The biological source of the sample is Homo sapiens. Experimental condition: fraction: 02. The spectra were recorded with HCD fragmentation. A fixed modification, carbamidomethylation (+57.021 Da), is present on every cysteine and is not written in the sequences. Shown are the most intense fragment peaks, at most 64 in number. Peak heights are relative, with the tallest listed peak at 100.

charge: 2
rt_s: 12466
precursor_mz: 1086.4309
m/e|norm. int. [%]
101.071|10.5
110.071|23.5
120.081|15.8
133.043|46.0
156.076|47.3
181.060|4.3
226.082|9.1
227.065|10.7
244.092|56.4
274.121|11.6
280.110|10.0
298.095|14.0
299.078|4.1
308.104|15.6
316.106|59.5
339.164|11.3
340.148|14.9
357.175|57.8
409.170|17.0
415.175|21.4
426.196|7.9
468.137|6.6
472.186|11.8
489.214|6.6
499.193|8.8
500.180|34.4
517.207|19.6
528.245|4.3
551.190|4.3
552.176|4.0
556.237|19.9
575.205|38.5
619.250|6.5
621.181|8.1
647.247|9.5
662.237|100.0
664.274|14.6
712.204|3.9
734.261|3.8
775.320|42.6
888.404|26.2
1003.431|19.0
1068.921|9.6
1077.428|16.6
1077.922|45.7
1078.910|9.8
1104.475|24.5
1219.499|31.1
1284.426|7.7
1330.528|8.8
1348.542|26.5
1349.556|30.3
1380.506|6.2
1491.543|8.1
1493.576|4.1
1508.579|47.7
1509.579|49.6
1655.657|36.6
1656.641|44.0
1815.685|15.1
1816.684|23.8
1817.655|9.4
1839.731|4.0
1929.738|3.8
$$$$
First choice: QDLCFCEDTDLLSCVCH - near certain
Modified residues: only the fixed ones | Elemental formula: C87H134N24O33S4 | Calculated mass: 2170.8428 Da | Mass error: +2.0 ppm
Peak labels: a1 at 101.071 | immonium H at 110.071 | immonium F at 120.081 | immonium C(cam) at 133.043 | y1 at 156.076 | b2-H2O at 226.082 | b2-NH3 at 227.065 | b2 at 244.092 | internal-LC at 274.121 | internal-CF-CO at 280.110 | y2-H2O at 298.095 | internal-CF at 308.104 | y2 at 316.106 | b3-H2O at 339.164 | b3-NH3 at 340.148 | b3 at 357.175 | y3 at 415.175 | internal-CFC at 468.137 | a4 at 489.214 | b4-H2O at 499.193 | b4-NH3 at 500.180 | b4 at 517.207 | internal-FCED at 552.176 | y4 at 575.205 | b5-NH3 at 647.247 | y5 at 662.237 | b5 at 664.274 | y6 at 775.320 | y7 at 888.404 | y8 at 1003.431 | precursor-H2O²⁺ at 1077.428 | precursor-NH3²⁺ at 1077.922 | y9 at 1104.475 | y10 at 1219.499 | y11-H2O at 1330.528 | y11 at 1348.542 | y11 M+1 at 1349.556 | b11-NH3 at 1380.506 | b12-NH3 at 1493.576 | y12 at 1508.579 | y12 M+1 at 1509.579 | y13 at 1655.657 | y14 at 1815.685 | y14 M+1 at 1816.684 | b15-NH3 at 1839.731